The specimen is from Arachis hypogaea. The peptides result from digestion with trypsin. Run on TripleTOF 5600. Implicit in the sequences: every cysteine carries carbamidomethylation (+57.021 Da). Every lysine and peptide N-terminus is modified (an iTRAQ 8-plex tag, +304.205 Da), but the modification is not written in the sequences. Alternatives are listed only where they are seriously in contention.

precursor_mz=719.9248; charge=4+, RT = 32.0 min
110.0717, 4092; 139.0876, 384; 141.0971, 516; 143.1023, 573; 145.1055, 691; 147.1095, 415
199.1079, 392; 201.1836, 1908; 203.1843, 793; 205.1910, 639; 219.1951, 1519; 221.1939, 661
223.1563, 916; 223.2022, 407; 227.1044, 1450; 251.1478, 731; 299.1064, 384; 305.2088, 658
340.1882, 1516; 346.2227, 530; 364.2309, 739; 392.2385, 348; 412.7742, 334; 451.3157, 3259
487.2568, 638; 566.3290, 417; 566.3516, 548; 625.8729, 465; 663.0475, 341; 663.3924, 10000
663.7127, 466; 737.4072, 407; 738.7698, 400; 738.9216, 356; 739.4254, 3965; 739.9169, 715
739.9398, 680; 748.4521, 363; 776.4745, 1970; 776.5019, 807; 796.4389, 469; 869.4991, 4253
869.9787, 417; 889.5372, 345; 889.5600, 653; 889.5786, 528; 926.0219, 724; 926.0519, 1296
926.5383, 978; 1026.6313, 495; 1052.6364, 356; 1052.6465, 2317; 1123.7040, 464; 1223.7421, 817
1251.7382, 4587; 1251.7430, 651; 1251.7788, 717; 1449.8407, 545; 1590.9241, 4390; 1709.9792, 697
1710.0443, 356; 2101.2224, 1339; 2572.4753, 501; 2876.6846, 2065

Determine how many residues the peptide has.
The peptide is 17 residues long.

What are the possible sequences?
SKLDAQPELFIHIIPDK
Estimated confidence: firm, 99%

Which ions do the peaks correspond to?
{"451.3157": "y1", "566.3516": "y2", "663.3924": "y3", "776.4745": "y4", "889.5600": "y5", "1026.6313": "y6", "392.2385": "b1", "412.7742": "b2++", "1052.6465": "b4", "1123.7040": "b5", "1251.7430": "b6", "739.4254": "b8++", "1590.9241": "b9", "869.4991": "b10++", "926.0519": "b11++", "2101.2224": "b13", "738.7698": "b14+++", "2876.6846": "precursor", "223.1563": "int IH-CO", "251.1478": "int IH", "364.2309": "int IHI", "110.0717": "Imm-H", "305.2088": "tag ion"}

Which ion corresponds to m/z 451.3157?
The peak at m/z 451.3157 is the ion y1, which here means the last residue (K), charge 1+.

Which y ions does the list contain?
y1, y2, y3, y4, y5 and y6.

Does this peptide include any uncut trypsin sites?
1 skipped, after K2.